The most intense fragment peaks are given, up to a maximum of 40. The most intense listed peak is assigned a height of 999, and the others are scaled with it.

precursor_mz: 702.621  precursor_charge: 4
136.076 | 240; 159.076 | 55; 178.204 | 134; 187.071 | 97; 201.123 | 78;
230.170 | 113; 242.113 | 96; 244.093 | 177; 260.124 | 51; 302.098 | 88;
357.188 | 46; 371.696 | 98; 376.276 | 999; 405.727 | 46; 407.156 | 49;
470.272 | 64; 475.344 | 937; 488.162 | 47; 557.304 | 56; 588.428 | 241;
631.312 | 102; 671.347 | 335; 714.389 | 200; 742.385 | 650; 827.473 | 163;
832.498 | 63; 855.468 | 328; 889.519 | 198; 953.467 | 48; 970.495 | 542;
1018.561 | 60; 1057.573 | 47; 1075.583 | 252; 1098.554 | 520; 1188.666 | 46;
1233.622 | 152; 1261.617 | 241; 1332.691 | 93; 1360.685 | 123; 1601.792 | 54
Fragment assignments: 136.076 = immonium Y; 159.076 = internal TG; 187.071 = internal GE; 201.123 = internal IS; 230.170 = cleaved tag; 242.113 = internal TGT-H2O; 244.093 = internal DQ; 260.124 = internal TGT; 302.098 = internal GED; 357.188 = b3; 371.696 = b7++; 376.276 = y1; 407.156 = internal DQY; 470.272 = b4; 475.344 = y2; 557.304 = b5; 588.428 = y3; 631.312 = b11++; 671.347 = b6; 714.389 = a7; 742.385 = b7; 827.473 = a8; 832.498 = y5; 855.468 = b8; 889.519 = y6; 953.467 = b9-NH3; 970.495 = b9; 1018.561 = y7; 1057.573 = y8-H2O; 1075.583 = y8; 1098.554 = b10; 1188.666 = y9; 1233.622 = a11; 1261.617 = b11; 1332.691 = a12; 1360.685 = b12; 1601.792 = b15-H2O
First choice: RAEISNAIDQYVTGTIGEGEDLVK[+229.1629]
Certainty: 99%
Other contenders: -
PTMs: a TMT 6/10/11-plex tag on K24
Molecular formula: C118[13C]4H200N31[15N]O43
Monoisotopic mass: 2806.4552 Da
Bond coverage: 18 of 23

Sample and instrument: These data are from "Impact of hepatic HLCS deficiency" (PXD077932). Sample origin: Mus musculus. The enzyme used for digestion was trypsin. Acquisition details: instrument Orbitrap Fusion Lumos, fragmentation HCD.